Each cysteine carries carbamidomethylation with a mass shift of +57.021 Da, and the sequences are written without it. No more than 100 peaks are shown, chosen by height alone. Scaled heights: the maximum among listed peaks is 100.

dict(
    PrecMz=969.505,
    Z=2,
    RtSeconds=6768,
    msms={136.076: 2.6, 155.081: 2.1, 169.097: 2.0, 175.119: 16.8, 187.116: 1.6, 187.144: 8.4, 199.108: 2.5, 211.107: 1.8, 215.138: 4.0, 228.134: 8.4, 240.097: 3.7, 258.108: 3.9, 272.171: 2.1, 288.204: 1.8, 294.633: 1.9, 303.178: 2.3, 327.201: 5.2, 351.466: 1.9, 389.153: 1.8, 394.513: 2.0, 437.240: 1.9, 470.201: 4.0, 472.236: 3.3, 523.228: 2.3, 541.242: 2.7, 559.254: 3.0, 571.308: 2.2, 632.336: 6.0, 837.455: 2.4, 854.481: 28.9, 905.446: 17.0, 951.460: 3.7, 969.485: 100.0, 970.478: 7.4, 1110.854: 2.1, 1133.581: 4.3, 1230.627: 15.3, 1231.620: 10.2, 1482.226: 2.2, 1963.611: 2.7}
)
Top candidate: TIEQVHPPELYVEVER
Assignment confidence: probable, 90%
Modifications: none; Chemical formula: C87H136N22O28; Monoisotopic mass: 1936.9894 Da; Intensity explained: 23%; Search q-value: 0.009; Precursor neutral mass: 1936.995 Da; Order taken from the database: T1-I2, E3-Q4, P8-E15
Assignments: 175.119 y1; 1133.581 y9; 1230.627 y10; 215.138 b2; 472.236 b4; 571.308 b5; 187.144 a2; 437.240 PPEL internal; 136.076 Y immonium; 1231.620 y10 13C

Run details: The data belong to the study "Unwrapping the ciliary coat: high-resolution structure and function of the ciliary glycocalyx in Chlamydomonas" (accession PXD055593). organism=Chlamydomonas reinhardtii. Sample details: strain: M32; genotype: wild type; material: isolated cilia. The sample was digested using trypsin. Mass spectrometer Q Exactive HF, fragmentation HCD.